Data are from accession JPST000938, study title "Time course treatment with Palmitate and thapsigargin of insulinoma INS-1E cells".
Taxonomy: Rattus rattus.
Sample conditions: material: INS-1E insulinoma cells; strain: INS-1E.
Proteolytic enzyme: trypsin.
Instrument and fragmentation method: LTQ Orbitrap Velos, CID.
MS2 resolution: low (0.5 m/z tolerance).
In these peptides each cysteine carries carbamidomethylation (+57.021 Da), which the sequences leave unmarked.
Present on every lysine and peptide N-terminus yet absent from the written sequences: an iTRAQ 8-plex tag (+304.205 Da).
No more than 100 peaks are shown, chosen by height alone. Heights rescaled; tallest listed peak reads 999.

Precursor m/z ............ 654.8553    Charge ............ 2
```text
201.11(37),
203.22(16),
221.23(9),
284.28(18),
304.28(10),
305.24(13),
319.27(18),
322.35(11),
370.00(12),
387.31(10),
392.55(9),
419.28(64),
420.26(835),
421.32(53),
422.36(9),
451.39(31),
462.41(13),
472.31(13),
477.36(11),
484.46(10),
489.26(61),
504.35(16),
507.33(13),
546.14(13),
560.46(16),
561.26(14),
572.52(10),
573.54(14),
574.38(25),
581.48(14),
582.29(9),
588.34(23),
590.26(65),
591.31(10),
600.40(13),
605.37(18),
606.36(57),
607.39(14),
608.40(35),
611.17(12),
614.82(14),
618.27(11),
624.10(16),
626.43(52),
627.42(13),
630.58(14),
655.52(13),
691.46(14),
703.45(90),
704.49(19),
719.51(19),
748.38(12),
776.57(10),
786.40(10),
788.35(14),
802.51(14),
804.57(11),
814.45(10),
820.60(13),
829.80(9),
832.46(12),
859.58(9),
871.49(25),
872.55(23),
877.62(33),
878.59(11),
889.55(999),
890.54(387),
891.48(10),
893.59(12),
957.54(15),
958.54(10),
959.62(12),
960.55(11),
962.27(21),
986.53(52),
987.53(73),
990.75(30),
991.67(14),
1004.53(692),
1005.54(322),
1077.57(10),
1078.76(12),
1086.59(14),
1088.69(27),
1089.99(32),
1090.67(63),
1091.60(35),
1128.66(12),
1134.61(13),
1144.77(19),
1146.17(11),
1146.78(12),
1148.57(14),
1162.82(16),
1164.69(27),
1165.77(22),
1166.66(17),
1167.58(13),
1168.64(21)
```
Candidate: DGEITGLSGR - very strong, 99%
Theoretical neutral mass: 1307.6988 Da; Mass error: -2.1 ppm; Bond coverage: 6 of 9; Source protein: Tripeptidyl-peptidase 2 (Tpp2, Q64560); Order taken from the database: G2-E3, S8-R10
Peaks accounted for: 420.26 = b1 | 421.32 = b1 iso1 | 489.26 = y5 | 588.34 = b3-H2O | 590.26 = y6 | 591.31 = y6 iso1 | 606.36 = b3 | 607.39 = b3 iso1 | 703.45 = y7 | 704.49 = y7 iso1 | 871.49 = y9-H2O | 877.62 = b6 | 878.59 = b6 iso1 | 889.55 = y9 | 890.54 = y9 iso1 | 990.75 = b7 | 991.67 = b7 iso1